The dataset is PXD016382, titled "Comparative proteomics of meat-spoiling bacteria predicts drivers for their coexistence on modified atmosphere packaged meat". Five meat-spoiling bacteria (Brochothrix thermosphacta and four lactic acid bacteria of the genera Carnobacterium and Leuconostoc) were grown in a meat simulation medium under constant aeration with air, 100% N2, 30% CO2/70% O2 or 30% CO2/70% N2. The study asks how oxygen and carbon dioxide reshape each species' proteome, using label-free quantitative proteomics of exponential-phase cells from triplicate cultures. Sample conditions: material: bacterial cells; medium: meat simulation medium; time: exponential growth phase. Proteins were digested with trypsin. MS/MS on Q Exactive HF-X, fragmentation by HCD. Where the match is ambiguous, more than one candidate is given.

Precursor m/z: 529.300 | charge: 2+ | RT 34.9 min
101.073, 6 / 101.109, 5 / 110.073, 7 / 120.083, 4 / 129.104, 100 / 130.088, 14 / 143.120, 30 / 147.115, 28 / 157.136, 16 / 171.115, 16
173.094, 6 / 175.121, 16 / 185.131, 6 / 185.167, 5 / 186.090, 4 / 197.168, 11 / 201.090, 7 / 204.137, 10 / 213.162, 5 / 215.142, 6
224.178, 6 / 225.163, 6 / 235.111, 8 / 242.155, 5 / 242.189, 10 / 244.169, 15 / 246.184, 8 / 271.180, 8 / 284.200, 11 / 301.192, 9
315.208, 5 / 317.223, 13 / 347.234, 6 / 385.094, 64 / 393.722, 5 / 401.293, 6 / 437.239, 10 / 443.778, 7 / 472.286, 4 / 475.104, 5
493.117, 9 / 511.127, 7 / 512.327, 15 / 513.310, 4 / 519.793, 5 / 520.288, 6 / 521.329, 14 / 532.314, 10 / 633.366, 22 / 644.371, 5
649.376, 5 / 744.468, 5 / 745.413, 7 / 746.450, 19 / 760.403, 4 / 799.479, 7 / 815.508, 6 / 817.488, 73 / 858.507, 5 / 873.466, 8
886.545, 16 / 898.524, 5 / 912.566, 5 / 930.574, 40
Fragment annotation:
y1	147.115
y2	204.137
y3	317.223
y6	649.376
y7++	393.722
y8	873.466
y8++	437.239
b2	185.131
y1-H2O	129.104
y1-NH3	130.088
a2	157.136
a3	244.169
imm(K)	101.109
imm(H)	110.073
imm(F)	120.083
Best candidate: AISHNFALGK
Assignment confidence: secure
Lower-ranked matches: -
PTMs: none | Formula: C48H76N14O13 | Theoretical neutral mass: 1056.5716 Da | Explained intensity: 30% | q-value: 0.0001 | Source protein: Ribonuclease HIII (rnhC, A0ABM9V3E9) | Protein's organism: Leuconostoc gasicomitatum | Measured neutral mass: 1056.585 Da
Probably mixed in: KLALTGQSLK/2 at m/z 529.84, with b2 242.189, y3 347.234, y5 532.314, y6 633.366, y7 746.450, b8 799.479, y8 817.488, b9 912.566, y9 930.574